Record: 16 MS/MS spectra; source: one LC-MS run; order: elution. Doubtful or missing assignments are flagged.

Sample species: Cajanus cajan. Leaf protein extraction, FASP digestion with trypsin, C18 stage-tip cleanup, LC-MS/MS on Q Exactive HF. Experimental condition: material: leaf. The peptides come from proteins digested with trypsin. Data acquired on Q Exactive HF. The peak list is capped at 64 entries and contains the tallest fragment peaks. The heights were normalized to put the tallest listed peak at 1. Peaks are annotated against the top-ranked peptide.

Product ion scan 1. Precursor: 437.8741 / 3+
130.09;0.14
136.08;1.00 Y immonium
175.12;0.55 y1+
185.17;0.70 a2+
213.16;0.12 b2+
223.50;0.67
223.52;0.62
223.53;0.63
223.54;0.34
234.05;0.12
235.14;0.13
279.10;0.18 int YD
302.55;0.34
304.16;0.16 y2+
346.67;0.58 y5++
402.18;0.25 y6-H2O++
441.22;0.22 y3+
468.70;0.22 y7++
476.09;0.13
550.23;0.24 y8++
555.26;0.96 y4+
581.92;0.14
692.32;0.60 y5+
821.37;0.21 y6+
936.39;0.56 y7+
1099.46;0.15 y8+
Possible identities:
  IVYDEHNHER (99%)
Mass error: +0.1 ppm | Measured neutral mass: 1310.600 Da | Order not shown by the fragments: I1-V2

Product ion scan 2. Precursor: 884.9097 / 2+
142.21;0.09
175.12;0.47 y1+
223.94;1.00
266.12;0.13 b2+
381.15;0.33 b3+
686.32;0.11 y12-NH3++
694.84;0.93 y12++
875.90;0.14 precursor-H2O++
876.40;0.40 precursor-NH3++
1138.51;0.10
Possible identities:
  HQDHISAYGEGNERR (90%)
Mass error: +0.6 ppm | Measured neutral mass: 1767.805 Da | Order not shown by the fragments: H1-Q2, H4-R14

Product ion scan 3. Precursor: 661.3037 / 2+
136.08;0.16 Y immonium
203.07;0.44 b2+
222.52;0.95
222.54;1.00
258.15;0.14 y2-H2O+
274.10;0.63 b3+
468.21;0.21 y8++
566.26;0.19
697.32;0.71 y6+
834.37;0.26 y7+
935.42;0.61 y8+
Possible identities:
  SDAITHGSNYEK (90%)
Mass error: -1.3 ppm | Measured neutral mass: 1320.593 Da | Order not shown by the fragments: S1-D2, G7-K12

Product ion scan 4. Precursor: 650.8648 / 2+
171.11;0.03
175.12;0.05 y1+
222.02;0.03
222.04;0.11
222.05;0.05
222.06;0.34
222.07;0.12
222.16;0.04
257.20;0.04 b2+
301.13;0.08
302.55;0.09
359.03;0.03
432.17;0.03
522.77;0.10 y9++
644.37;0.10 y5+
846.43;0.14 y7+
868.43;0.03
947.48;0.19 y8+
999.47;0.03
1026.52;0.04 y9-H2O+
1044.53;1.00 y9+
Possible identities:
  KKPTSDENLLR (99%)
Mass error: +0.3 ppm | Measured neutral mass: 1299.715 Da | Order not shown by the fragments: S5-D6, E7-L10

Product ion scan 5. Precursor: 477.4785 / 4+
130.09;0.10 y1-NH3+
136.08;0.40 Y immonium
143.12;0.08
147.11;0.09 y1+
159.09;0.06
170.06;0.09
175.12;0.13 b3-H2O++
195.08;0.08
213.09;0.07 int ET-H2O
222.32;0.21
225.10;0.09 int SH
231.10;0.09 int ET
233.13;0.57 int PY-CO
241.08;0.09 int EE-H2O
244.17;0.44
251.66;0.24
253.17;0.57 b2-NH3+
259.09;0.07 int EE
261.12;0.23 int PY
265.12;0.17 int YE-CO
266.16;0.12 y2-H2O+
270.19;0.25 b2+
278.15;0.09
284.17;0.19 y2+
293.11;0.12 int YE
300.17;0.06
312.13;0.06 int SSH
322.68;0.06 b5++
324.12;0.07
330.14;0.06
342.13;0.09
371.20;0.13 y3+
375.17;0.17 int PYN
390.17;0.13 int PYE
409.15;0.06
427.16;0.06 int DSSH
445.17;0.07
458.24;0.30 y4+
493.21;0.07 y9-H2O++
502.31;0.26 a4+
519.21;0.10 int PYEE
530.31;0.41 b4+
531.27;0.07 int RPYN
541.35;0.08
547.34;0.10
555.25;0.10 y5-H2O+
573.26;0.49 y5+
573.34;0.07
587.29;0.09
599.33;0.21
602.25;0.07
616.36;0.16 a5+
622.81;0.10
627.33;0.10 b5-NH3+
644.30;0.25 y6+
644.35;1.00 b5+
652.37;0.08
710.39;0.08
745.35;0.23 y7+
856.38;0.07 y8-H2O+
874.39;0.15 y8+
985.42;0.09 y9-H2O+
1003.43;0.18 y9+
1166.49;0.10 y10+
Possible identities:
  LRPYNPYEETADSSHK (99%)
Mass error: -0.4 ppm | Measured neutral mass: 1905.885 Da | Order not shown by the fragments: L1-R2, P3-Y4

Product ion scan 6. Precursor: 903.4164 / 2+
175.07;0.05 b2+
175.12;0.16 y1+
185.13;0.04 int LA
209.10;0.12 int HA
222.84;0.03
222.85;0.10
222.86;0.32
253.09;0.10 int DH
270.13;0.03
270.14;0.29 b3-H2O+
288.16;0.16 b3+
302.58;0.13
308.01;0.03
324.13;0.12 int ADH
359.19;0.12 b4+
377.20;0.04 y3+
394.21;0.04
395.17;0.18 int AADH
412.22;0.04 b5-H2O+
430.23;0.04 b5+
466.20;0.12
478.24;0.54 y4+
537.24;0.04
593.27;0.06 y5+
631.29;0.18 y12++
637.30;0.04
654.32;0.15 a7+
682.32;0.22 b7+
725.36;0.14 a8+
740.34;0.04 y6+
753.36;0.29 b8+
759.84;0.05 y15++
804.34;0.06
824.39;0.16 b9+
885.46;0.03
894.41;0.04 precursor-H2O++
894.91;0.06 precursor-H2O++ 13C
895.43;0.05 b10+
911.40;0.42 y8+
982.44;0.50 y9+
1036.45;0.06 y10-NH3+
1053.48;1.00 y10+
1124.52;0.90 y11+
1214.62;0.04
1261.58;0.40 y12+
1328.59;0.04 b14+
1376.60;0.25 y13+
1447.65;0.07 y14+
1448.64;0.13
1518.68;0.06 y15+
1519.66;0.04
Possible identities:
  SSLAADHAAAGNFDTAMR (99%)
Mass error: +1.1 ppm | Measured neutral mass: 1804.818 Da | Order not shown by the fragments: G11-N12, A16-M17

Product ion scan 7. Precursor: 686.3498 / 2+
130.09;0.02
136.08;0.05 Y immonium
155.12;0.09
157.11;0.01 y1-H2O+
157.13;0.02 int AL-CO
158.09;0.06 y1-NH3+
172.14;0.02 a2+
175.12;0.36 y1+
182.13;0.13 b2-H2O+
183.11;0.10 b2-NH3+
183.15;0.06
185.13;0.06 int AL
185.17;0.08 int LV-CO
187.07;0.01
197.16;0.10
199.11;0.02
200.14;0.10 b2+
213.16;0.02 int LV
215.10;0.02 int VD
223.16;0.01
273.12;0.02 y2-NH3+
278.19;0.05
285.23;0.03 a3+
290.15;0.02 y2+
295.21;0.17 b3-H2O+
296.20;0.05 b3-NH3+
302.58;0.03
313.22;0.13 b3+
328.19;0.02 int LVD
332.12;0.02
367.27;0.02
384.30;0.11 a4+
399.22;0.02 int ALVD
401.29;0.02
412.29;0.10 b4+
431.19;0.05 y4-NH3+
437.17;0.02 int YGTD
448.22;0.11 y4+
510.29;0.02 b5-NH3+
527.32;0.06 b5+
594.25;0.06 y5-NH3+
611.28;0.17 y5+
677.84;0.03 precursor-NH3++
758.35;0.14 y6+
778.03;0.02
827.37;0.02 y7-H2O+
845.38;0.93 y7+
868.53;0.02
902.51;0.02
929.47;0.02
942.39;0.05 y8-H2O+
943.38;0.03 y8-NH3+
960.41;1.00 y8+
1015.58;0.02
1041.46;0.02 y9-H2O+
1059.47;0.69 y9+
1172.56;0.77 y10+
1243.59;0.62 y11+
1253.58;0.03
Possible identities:
  KALVDSFYGTDR (99%)
Mass error: +1.5 ppm | Measured neutral mass: 1370.685 Da | Order not shown by the fragments: G9-T10

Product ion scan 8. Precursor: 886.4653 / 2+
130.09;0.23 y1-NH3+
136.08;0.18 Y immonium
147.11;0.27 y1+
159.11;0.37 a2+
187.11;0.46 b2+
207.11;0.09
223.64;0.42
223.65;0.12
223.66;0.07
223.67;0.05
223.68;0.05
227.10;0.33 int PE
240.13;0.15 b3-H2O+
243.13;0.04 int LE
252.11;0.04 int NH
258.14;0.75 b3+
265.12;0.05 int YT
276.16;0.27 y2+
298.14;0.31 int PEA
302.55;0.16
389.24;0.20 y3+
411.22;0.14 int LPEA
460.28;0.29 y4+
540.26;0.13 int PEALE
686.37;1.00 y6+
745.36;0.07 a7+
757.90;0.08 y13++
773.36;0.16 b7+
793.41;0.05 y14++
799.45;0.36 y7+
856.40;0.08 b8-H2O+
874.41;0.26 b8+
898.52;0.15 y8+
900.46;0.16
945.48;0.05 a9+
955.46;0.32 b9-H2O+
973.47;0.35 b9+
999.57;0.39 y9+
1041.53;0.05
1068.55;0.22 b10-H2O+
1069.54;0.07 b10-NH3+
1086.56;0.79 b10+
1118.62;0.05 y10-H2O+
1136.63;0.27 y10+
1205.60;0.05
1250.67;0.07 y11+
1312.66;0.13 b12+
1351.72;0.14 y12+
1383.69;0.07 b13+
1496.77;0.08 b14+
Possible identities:
  SVAYTNHTVLPEALEK (99%)
Mass error: +0.5 ppm | Measured neutral mass: 1770.916 Da | Order not shown by the fragments: S1-V2, P11-E12

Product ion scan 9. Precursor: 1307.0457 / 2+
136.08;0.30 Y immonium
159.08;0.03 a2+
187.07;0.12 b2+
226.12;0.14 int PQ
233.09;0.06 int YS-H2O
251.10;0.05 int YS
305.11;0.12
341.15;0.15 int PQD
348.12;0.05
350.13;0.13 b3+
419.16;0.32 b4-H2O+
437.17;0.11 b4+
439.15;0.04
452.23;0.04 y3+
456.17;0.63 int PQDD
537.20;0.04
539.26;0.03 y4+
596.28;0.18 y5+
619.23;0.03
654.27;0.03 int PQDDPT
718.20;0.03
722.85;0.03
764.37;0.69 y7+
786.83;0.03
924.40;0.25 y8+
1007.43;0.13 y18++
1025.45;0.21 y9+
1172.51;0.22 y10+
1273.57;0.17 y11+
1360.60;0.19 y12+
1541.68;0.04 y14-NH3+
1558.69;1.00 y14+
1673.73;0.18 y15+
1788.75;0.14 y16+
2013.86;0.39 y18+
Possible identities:
  DAYSYPQDDPTSTFTC(+57.02)PAGSNYR (99%)
Mass error: +0.3 ppm | Measured neutral mass: 2612.077 Da | Order not shown by the fragments: D1-A2, P6-Q7, P10-T11, P17-A18, N21-R23

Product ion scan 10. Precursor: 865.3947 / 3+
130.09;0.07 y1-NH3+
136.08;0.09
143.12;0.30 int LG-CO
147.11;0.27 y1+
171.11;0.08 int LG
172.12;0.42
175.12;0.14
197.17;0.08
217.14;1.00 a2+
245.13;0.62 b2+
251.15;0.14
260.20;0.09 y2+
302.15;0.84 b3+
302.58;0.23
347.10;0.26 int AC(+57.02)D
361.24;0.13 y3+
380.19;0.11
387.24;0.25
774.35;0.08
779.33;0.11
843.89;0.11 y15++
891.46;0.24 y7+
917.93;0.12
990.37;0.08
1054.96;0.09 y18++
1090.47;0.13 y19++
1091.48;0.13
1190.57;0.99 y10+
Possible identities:
  MLGIAC(+57.02)DFGSSQHPSDQC(+57.02)LETLK (90%)
Mass error: +0.5 ppm | Measured neutral mass: 2593.162 Da | Order not shown by the fragments: M1-L2, C6-F8, G9-H13, P14-D16, Q17-E20

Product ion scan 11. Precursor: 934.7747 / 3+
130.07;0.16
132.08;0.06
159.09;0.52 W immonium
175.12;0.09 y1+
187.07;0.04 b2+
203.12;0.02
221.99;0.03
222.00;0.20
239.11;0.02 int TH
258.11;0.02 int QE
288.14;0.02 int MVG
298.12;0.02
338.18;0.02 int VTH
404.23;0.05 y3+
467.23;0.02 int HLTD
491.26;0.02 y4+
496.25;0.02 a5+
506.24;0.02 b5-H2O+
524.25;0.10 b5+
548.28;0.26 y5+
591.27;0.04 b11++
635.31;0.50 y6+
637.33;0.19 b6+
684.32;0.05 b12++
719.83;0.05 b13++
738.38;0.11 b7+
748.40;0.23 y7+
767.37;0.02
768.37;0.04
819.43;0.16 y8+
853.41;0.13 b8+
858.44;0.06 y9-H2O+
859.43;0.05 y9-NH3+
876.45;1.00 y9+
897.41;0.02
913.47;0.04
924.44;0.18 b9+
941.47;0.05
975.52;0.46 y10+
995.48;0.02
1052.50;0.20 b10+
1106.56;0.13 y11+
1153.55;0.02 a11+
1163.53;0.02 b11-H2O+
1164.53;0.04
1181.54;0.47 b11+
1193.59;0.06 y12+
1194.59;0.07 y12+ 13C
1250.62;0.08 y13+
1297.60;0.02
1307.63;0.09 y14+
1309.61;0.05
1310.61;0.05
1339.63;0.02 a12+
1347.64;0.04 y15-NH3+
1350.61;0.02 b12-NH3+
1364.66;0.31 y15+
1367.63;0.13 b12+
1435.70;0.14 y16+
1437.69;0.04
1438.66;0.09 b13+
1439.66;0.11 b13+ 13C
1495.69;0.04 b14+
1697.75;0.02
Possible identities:
  DAVTHLTDAQEWAGGGSMVGAISGSTQR (99%)
Mass error: -0.6 ppm | Measured neutral mass: 2801.302 Da | Order not shown by the fragments: D1-A2, V3-H5, T26-Q27

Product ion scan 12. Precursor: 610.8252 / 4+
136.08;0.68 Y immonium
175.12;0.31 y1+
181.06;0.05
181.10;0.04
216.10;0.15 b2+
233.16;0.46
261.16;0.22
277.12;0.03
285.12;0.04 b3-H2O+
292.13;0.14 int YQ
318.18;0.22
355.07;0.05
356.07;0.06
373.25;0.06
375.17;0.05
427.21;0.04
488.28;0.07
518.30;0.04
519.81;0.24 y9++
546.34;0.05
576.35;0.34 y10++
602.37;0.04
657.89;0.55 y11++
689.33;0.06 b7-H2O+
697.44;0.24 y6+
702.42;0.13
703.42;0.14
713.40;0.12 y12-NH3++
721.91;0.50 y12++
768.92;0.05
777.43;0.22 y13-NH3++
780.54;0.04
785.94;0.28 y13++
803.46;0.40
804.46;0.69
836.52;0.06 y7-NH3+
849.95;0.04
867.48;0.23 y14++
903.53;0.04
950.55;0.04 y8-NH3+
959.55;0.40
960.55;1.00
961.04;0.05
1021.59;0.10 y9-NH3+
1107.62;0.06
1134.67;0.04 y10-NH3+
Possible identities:
  SQSAFSVYQQYLANRPVNVLR (90%)
Mass error: +2.4 ppm | Measured neutral mass: 2439.272 Da | Order not shown by the fragments: S1-Q2, S3-V7, A13-R15, P16-L20
Looks chimeric with: LFGVTTLDVVR/2 at m/z 610.36, with b2+ = 261.16, b3+ = 318.18, y3+ = 373.25, y4+ = 488.28, b5+ = 518.30, y6+ = 702.42, y7+ = 803.46, y9+ = 959.55

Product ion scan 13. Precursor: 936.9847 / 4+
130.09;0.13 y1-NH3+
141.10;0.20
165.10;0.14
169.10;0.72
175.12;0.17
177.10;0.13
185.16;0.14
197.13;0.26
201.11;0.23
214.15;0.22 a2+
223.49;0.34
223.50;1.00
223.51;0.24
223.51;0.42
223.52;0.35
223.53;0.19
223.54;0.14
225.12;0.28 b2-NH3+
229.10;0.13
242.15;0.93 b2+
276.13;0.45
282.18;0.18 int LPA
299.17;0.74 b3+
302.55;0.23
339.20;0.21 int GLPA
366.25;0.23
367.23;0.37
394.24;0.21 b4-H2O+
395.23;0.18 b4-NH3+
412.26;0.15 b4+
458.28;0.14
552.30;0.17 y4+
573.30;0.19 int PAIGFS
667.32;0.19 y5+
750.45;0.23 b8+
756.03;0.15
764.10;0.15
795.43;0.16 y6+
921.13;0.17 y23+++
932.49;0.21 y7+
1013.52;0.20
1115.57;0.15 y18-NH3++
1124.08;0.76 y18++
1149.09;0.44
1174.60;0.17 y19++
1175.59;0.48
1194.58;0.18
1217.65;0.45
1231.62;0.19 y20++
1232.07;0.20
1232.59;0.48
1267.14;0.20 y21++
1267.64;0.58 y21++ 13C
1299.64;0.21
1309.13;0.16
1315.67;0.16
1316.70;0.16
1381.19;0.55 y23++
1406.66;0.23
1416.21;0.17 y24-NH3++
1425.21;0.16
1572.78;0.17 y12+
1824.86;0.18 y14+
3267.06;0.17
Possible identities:
  QLGLPAIGFSPMANTPVLLHDHNEFLHKDEYLK (90%)
Mass error: -1.0 ppm | Measured neutral mass: 3743.910 Da | Order not shown by the fragments: Q1-L2, P5-G8, F9-S10, P11-M12, P16-L19, H20-D21, H22-L26, E30-K33

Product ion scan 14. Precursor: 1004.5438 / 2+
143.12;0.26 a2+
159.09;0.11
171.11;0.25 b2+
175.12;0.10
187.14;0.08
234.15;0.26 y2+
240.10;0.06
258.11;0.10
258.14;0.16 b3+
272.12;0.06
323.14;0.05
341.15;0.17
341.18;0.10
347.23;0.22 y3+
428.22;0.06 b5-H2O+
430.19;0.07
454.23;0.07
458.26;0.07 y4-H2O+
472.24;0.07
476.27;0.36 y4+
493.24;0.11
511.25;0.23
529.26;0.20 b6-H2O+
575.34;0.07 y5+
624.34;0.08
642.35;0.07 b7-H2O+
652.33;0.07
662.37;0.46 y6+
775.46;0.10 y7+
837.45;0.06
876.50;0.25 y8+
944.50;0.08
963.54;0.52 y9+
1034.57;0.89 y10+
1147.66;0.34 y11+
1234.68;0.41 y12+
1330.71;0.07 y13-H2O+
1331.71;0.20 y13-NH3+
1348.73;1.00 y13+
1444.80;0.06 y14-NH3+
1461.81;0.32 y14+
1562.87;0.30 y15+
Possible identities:
  AVSSTTINSLASTLSVELSK (99%)
Mass error: -0.3 ppm | Measured neutral mass: 2007.073 Da | Order not shown by the fragments: A1-V2, S4-T5, S19-K20

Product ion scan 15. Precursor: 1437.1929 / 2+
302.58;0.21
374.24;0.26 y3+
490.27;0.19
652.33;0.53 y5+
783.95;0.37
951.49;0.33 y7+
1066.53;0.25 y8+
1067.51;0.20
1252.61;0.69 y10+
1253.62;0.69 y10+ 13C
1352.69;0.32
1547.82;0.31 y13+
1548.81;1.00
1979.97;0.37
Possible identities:
  GATYSTQSVSTNEPVVSVDWLYDNLK (60%)
Measured neutral mass: 2872.371 Da

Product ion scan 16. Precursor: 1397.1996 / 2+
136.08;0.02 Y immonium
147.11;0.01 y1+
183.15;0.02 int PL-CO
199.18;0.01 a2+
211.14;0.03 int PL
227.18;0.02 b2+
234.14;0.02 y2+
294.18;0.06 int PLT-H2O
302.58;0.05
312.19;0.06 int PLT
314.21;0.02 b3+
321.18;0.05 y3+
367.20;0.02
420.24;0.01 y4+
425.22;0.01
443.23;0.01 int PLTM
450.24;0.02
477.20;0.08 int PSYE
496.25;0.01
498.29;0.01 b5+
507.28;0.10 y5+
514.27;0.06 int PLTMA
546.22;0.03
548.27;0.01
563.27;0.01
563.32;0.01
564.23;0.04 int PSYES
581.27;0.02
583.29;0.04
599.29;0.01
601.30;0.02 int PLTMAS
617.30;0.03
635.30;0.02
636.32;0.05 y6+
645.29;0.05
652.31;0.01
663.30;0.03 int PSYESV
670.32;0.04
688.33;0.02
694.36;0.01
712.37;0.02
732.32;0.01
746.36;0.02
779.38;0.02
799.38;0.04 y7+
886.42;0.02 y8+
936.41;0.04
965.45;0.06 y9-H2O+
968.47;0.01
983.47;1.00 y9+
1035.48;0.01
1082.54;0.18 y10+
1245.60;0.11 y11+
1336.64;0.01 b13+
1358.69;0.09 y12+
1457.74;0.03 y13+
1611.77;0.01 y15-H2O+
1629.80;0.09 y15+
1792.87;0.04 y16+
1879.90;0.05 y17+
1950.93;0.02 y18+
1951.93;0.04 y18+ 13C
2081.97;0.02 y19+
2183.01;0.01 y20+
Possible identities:
  LISSPLTMASYGDVLYVPSYESVSSK (99%)
Mass error: +0.6 ppm | Measured neutral mass: 2792.385 Da | Order not shown by the fragments: S4-P5, G12-D13